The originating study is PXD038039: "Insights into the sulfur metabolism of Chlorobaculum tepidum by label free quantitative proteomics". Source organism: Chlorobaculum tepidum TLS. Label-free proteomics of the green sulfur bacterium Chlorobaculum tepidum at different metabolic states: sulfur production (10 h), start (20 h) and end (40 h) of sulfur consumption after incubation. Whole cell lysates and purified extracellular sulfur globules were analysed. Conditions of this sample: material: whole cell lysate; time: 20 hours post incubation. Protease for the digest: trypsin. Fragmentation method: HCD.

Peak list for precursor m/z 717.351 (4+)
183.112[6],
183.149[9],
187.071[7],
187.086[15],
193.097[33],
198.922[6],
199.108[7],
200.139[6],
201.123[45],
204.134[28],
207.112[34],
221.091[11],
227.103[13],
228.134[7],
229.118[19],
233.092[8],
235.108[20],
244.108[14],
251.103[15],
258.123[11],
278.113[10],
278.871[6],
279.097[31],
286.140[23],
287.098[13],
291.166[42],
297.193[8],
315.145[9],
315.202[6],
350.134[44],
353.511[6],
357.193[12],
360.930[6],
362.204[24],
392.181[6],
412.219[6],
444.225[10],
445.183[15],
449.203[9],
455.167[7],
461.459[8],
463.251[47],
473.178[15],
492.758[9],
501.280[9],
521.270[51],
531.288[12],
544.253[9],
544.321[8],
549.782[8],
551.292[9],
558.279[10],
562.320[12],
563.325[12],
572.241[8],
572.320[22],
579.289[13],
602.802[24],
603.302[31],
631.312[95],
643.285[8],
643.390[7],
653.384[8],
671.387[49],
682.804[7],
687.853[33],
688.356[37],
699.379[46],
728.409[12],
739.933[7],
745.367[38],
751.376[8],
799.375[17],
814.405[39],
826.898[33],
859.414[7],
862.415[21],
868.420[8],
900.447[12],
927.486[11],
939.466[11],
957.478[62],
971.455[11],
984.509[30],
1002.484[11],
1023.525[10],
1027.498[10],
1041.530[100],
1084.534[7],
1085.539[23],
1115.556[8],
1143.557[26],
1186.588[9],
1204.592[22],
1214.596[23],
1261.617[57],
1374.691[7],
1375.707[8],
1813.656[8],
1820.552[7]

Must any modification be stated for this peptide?
The answer is no.

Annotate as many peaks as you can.
internal-VT-H2O	183.11
internal-GY-CO	193.10
b2-NH3	199.11
internal-VT	201.12
y2	204.13
internal-AY-CO	207.11
internal-GY	221.09
internal-AVG	228.13
internal-DI	229.12
internal-AY	235.11
internal-GW	244.11
internal-YD-CO	251.10
internal-WA	258.12
internal-GYG	278.11
internal-YD	279.10
internal-DIG	286.14
internal-GGDG	287.10
y3	291.17
b3-H2O	297.19
internal-GWA	315.15
b3	315.20
internal-AYD	350.13
internal-VWA	357.19
y4	362.20
internal-YDI	392.18
internal-SVWA	444.23
internal-YDIG	449.20
y5	463.25
y10²⁺	492.76
b4	501.28
y11²⁺	521.27
a5	544.32
y6	562.32
b5	572.32
y12²⁺	602.80
y12²⁺ M+1	603.30
y13²⁺	631.31
a6	643.39
b6	671.39
y14²⁺	687.85
y14²⁺ M+1	688.36
y7	699.38
b7	728.41
y15²⁺	745.37
y8	814.41
y16²⁺	826.90
b25³⁺	859.41
y17²⁺	862.42
y9	927.49
b10-H2O	939.47
b10	957.48
y10	984.51
y11-H2O	1023.53
y11	1041.53
a11	1115.56
b11	1143.56
y12-H2O	1186.59
y12	1204.59
b12	1214.60
y13	1261.62
y14	1374.69

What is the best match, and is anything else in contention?
KSVWAVGGDGWAYDIGYGGLDHVTASGK (0.99)

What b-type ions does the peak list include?
b3, b4, b5, b6, b7, b10, b11, b12 and b25.